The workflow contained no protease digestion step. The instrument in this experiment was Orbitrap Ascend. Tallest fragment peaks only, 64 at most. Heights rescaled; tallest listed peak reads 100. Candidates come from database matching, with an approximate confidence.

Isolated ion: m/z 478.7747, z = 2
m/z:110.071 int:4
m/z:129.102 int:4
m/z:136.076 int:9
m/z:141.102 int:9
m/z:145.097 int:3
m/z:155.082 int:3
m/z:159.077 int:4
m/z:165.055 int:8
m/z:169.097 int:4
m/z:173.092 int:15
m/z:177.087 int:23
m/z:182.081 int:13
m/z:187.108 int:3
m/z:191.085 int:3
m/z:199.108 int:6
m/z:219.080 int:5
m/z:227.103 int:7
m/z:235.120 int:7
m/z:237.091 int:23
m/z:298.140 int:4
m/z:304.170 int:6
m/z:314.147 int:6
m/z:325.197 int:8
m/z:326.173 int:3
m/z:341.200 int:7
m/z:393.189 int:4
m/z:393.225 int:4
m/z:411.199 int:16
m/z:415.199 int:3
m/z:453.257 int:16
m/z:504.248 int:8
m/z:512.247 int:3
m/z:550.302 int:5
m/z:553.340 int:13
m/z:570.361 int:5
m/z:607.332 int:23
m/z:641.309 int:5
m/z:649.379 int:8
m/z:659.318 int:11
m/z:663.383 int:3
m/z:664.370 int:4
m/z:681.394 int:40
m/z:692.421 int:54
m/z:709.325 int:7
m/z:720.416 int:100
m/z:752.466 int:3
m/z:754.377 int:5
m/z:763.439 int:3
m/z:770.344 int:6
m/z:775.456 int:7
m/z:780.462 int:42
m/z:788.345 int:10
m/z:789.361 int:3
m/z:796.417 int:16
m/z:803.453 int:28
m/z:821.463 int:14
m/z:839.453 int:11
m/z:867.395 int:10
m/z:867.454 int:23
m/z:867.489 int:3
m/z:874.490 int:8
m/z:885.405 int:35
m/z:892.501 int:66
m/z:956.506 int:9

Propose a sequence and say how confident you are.
KPVEVQVSA (0.90); alternatively KPLLGGDVSA (0.05)
Another sequence also explains some of the peaks.

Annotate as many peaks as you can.
159.077: y2-H2O
177.087: y2
341.200: b6++
553.340: b5
663.383: b6-H2O
664.370: b6-NH3
681.394: b6
752.466: a7
763.439: b7-NH3
780.462: b7
867.489: b8
Looks chimeric with: APRQPGLM[Oxidation]A, 2+, precursor 478.75. Ions: b2 169.097, y2 237.091, b3 325.197, b4 453.257, y5 504.248, b6 607.332, b7 720.416, b8 867.454